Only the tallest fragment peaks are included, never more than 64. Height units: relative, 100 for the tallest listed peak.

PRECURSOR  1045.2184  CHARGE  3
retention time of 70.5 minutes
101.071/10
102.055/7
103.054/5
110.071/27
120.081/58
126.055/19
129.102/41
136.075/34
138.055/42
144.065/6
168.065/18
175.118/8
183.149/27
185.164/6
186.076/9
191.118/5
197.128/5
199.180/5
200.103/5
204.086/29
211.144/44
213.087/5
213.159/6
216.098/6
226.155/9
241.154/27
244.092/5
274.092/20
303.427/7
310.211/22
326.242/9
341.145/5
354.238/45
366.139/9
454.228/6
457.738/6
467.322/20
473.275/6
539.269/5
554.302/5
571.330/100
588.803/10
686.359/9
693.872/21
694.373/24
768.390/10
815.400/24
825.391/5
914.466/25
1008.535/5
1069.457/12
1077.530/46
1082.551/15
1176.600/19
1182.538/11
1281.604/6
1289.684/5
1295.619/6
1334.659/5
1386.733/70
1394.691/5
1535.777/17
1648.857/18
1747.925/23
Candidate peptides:
- [Formyl]-IVLLDESFHPLNELVPLVYVEDPKGNR | moderate
Fragment matches:
101.071/10 (?)
102.055/7 (immonium E)
103.054/5 (?)
110.071/27 (immonium H)
120.081/58 (immonium F)
126.055/19 (?)
129.102/41 (?)
136.075/34 (immonium Y)
138.055/42 (?)
144.065/6 (?)
168.065/18 (?)
175.118/8 (y1)
183.149/27 (internal PL-CO)
185.164/6 (?)
186.076/9 (?)
191.118/5 (?)
197.128/5 (internal VP)
199.180/5 (?)
200.103/5 (?)
204.086/29 (?)
211.144/44 (internal PL)
213.087/5 (internal DP)
213.159/6 (a2)
216.098/6 (internal NE-CO)
226.155/9 (internal PK)
241.154/27 (b2)
244.092/5 (internal NE)
274.092/20 (?)
303.427/7 (?)
310.211/22 (internal LVP)
326.242/9 (a3)
341.145/5 (?)
354.238/45 (b3)
366.139/9 (?)
454.228/6 (internal PLNE)
457.738/6 (y8++)
467.322/20 (b4)
473.275/6 (internal PLVY)
539.269/5 (y9++)
554.302/5 (y5-NH3)
571.330/100 (y5)
588.803/10 (y10++)
686.359/9 (y6)
693.872/21 (y12++)
694.373/24 (y12++ M+1)
768.390/10 (b13++)
815.400/24 (y7)
825.391/5 (?)
914.466/25 (y8)
1008.535/5 (?)
1069.457/12 (?)
1077.530/46 (y9)
1082.551/15 (b9)
1176.600/19 (y10)
1182.538/11 (?)
1281.604/6 (?)
1289.684/5 (y11)
1295.619/6 (?)
1334.659/5 (?)
1386.733/70 (y12)
1394.691/5 (?)
1535.777/17 (b13)
1648.857/18 (b14)
1747.925/23 (b15)

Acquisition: Organisms in this study: Homo sapiens and Mycobacterium tuberculosis H37Rv. Experimental condition: material: exhaled breath condensate; extract: total protein, trypsin digest. Proteins were digested with trypsin. Spectra from Q Exactive HF-X.